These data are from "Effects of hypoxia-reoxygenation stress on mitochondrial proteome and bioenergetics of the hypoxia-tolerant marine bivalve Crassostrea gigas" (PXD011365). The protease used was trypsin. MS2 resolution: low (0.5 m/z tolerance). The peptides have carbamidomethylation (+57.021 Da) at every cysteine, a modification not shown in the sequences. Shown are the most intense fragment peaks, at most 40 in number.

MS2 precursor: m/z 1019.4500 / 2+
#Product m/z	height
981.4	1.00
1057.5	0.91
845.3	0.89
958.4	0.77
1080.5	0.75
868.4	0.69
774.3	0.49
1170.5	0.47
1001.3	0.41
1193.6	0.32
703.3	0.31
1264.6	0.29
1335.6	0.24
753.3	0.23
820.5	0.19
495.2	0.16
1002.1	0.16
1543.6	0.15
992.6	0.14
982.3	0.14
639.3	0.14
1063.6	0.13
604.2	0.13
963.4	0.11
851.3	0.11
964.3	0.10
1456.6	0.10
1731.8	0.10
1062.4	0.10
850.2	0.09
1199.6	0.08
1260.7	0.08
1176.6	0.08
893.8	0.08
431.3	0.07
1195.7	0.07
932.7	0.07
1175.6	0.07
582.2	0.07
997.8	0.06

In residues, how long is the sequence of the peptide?
A total of 19 residues.

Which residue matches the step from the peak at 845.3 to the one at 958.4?
The residue mass of leucine or isoleucine (L/I) is 113.1, which matches the gap of 113.1.

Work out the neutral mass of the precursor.
First m/z − 1.00728, then × 2: 2036.885 Da.

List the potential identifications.
(+42.01)-MGEEDVAALVIDNGSGMCK
Conf.: 0.99

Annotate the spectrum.
495.2  y4
582.2  y5
604.2  b5
639.3  y6
703.3  b6
753.3  y7
774.3  b7
845.3  b8
850.2  y8-H2O
851.3  y8-NH3
868.4  y8
932.7  y18++
958.4  b9
963.4  y9-H2O
981.4  y9
982.3  y9 M+1
1057.5  b10
1062.4  y10-H2O
1080.5  y10
1170.5  b11
1175.6  y11-H2O
1176.6  y11-NH3
1193.6  y11
1264.6  y12
1335.6  y13
1456.6  b14
1543.6  b15
1731.8  b17

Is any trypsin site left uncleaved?
No.

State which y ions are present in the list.
y4, y5, y6, y7, y8, y9, y10, y11, y12, y13 and y18.